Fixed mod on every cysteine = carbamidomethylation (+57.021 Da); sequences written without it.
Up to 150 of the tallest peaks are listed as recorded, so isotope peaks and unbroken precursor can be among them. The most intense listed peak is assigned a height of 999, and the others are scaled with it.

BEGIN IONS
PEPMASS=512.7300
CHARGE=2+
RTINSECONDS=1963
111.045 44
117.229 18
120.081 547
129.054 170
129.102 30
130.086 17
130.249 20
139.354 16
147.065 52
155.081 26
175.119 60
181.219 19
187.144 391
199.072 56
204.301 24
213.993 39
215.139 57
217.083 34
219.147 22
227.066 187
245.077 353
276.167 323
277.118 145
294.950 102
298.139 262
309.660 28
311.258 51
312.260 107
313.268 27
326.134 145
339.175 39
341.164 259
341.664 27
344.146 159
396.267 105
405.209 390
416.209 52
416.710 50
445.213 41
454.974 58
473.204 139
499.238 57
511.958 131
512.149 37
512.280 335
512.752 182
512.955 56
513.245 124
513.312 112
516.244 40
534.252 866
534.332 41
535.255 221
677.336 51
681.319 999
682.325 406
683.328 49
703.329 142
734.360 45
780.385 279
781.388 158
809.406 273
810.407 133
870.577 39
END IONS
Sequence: EDVFEQ[Deamidated]TR (prob. 99%)
PTMs: deamidation on Q6 | Elemental formula: C43H65N11O18 | Explained intensity: 61% | Protein match: eIF-2-alpha kinase GCN2 (EIF2AK4, Q9P2K8) | Observed mass: 1023.445 Da | Residues whose order the peaks leave open: E1-D2
Labelled peaks:
120.08	imm(F)
175.12	y1
217.08	a2
227.07	b2-H2O
245.08	b2
276.17	y2
277.12	int. FE
326.13	b3-H2O
341.16	y5++
341.66	y5++ isotope
344.15	b3
405.21	y3
473.20	b4-H2O
516.24	y4-H2O
534.25	y4
535.26	y4 isotope
681.32	y5
682.33	y5 isotope
683.33	y5 2nd isotope
780.39	y6
781.39	y6 isotope

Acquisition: organism=Homo sapiens. Cleaved with trypsin. Fragment ions were generated by HCD.